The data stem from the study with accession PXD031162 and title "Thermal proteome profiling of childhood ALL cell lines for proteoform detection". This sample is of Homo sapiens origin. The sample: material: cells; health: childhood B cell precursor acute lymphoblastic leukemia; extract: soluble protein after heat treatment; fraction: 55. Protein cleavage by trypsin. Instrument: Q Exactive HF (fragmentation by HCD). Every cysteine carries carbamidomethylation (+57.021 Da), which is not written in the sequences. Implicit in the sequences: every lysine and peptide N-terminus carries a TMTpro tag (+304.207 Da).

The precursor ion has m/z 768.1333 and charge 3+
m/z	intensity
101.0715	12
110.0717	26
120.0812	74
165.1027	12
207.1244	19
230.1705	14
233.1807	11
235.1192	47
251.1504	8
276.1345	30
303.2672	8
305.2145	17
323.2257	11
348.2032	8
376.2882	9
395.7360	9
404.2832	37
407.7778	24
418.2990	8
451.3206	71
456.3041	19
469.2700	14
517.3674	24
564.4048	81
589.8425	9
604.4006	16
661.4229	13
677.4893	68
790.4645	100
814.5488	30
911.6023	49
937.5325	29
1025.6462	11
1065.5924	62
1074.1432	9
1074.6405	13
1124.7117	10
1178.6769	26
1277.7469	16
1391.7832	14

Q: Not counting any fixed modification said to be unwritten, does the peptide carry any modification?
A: No, none to report.

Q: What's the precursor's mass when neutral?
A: Result 2301.378 Da; calc: (m/z − 1.00728) × 3.

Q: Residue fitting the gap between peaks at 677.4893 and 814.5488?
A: For a gap of 137.0595, the match is histidine (H), with residue mass 137.0589.

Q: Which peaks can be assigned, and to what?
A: imm(Q) (101.07) | imm(H) (110.07) | imm(F) (120.08) | int. PH-CO (207.12) | int. PH (235.12) | int. HL (251.15) | int. FQ (276.13) | whole tag (305.21) | int. PHL (348.20) | a1 (376.29) | b1 (404.28) | y4²⁺ (407.78) | y1 (451.32) | y5²⁺ (456.30) | b2 (517.37) | y2 (564.40) | b3 (604.40) | b4 (661.42) | y3 (677.49) | b5 (790.46) | y4 (814.55) | y5 (911.60) | b6 (937.53) | y6 (1025.65) | b7 (1065.59) | y7 (1124.71) | b8 (1178.68) | b9 (1277.75) | b10 (1391.78)

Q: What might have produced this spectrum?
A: VLSGEFQIVNPHLLK (near certain)

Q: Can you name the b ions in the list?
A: b1, b2, b3, b4, b5, b6, b7, b8, b9 and b10.

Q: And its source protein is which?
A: Ribonucleoside-diphosphate reductase large subunit (RRM1, P23921), residues 629 to 643.